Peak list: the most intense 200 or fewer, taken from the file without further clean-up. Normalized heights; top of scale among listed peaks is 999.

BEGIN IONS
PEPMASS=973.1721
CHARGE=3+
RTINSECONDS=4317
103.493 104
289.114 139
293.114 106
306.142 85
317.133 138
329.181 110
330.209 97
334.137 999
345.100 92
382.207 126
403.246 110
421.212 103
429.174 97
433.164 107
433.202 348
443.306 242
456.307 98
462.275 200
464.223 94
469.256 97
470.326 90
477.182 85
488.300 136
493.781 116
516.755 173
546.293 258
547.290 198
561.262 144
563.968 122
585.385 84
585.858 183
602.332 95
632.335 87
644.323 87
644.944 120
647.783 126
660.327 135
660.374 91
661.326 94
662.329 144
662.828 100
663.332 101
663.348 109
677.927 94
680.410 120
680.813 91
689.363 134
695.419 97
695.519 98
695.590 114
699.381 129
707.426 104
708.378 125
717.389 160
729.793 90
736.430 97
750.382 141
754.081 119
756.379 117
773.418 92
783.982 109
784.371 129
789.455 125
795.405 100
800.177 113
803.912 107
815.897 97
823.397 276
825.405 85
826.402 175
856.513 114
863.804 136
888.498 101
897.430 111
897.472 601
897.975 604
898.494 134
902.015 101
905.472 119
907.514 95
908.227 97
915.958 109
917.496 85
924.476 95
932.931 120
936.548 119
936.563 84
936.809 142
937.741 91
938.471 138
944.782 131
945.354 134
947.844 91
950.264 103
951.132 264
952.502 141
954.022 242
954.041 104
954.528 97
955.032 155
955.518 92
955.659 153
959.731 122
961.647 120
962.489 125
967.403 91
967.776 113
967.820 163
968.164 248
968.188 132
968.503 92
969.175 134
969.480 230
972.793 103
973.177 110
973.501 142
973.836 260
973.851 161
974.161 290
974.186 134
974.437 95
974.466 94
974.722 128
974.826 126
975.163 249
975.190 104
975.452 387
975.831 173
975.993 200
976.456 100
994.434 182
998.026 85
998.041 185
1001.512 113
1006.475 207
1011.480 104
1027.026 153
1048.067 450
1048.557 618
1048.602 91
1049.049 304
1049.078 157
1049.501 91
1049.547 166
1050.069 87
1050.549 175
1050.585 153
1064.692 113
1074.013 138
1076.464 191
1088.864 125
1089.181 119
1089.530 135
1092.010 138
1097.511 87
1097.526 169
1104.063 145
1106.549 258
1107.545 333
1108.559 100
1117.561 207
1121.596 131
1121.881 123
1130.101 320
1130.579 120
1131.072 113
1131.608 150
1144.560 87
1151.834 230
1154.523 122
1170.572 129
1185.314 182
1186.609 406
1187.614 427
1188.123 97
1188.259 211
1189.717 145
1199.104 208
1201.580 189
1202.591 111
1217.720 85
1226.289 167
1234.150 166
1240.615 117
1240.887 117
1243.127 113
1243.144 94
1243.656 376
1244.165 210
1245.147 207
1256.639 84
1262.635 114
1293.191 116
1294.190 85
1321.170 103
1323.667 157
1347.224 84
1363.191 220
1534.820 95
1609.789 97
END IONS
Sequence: [+57.0215]-FEVLNYTSIPIFLPEVTIGAHQTDR
Conf.: 40%
Alternative assignments: none of these (confidence 60%)
Neutral mass: 2916.494 Da
Ions assigned:
306.142 → a2
334.137 → b2
433.202 → b3
546.293 → b4
632.335 → a5
660.327 → b5
661.326 → b5 isotope
662.329 → y12++
662.828 → y12++ isotope
663.332 → y12++ 2nd isotope
784.371 → y7
795.405 → a6
823.397 → b6
897.472 → y16++
897.975 → y16++ isotope
954.022 → y17++
954.528 → y17++ isotope
955.032 → y17++ 2nd isotope
973.177 → prec+++
994.434 → b8-NH3
1011.480 → b8
1048.067 → y19++
1106.549 → b9-H2O
1107.545 → b9-NH3
1186.609 → y21++
1234.150 → y22-H2O++
1243.144 → y22++
1323.667 → y12
1363.191 → b24-H2O++

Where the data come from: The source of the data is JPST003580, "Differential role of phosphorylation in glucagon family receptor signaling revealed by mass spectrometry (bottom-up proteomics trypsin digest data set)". Sampled organism(s): Homo sapiens. Digested with trypsin.